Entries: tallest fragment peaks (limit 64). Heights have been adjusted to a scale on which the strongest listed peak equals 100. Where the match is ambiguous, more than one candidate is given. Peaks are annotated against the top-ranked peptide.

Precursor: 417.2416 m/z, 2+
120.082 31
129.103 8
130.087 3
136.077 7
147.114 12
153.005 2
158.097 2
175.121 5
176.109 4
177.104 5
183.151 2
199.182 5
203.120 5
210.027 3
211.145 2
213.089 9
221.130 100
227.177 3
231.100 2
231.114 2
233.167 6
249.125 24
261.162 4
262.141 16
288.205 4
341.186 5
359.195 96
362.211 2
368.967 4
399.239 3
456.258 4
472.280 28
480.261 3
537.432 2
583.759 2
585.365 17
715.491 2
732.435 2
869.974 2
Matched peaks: 147.11 y1, 262.14 y2, 359.20 y3, 472.28 y4, 585.37 y5, 732.44 y6, 249.13 b2, 362.21 b3, 129.10 y1-H2O, 130.09 y1-NH3, 341.19 y3-H2O, 231.11 b2-H2O, 221.13 a2, 183.15 int. LP-CO, 199.18 int. IL-CO, 211.15 int. LP, 213.09 int. PD, 227.18 int. IL, 233.17 int. FI-CO, 261.16 int. FI, 120.08 F immonium
Putative peptide: TFILPDK
Probability: 99%
Modified residues: none
Molecular formula: C40H64N8O11
Theoretical neutral mass: 832.4695 Da
Precursor error: -1.0 ppm
Explained intensity: 86%
Taxon: Trichoplusia ni
Measured neutral mass: 832.469 Da
Order not fixed by the main ion series: none

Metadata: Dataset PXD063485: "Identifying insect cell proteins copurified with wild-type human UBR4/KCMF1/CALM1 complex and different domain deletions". The sample was taken from Trichoplusia ni. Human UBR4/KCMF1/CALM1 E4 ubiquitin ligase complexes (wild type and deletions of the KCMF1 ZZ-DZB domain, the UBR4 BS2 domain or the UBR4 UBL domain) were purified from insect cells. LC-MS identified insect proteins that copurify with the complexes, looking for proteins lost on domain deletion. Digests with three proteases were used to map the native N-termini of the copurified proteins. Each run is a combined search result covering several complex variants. The peptides result from digestion with trypsin. Which instrument and fragmentation? Orbitrap Exploris 480 and HCD.